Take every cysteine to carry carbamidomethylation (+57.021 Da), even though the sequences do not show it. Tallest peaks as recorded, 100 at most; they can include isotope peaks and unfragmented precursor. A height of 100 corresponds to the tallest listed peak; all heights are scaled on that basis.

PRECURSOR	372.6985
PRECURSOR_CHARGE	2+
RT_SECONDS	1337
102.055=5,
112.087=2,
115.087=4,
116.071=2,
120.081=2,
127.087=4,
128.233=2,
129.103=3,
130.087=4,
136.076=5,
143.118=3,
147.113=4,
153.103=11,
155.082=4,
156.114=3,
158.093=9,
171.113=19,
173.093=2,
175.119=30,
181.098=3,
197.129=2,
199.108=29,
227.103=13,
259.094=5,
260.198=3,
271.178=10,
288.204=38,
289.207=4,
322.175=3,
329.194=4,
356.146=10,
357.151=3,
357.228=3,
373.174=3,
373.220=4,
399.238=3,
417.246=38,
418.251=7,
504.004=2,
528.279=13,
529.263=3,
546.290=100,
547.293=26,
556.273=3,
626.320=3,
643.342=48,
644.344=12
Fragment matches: y1 (147.113); y4 (417.246); y5 (546.290); y6 (643.342); y6²⁺ (322.175); b2 (199.108); y1-H2O (129.103); y1-NH3 (130.087); y3-H2O (271.178); y4-H2O (399.238); y5-H2O (528.279); y5-NH3 (529.263); y6-NH3 (626.320); b2-H2O (181.098); a2 (171.113); internal PE (227.103); imm. E (102.055); y4 iso1 (418.251); y5 iso1 (547.293); y6 iso1 (644.344)
Peptide: TPEQAAK, 90%; else TPSGPSAK, 5%
Mods: none; Molecular formula: C31H53N9O12; Error: +1.4 ppm; Explained intensity: 68%; Bond coverage: 4 of 6; Protein match: Heterogeneous nuclear ribonucleoprotein L (HNRNPL, P14866); Residues: 487-493; Peptide ends: one end was not made by the enzyme; Stretches of unproven order: Q4-A6

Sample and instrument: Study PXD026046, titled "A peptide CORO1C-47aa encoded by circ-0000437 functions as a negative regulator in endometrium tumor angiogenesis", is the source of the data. The biological source of the sample is Homo sapiens. Sample conditions: strain: Ishikawa; material: cells; treatment: anti-HA immunoprecipitation. Proteins were proteolysed with trypsin. Instrument and fragmentation method: LTQ Orbitrap Elite, HCD.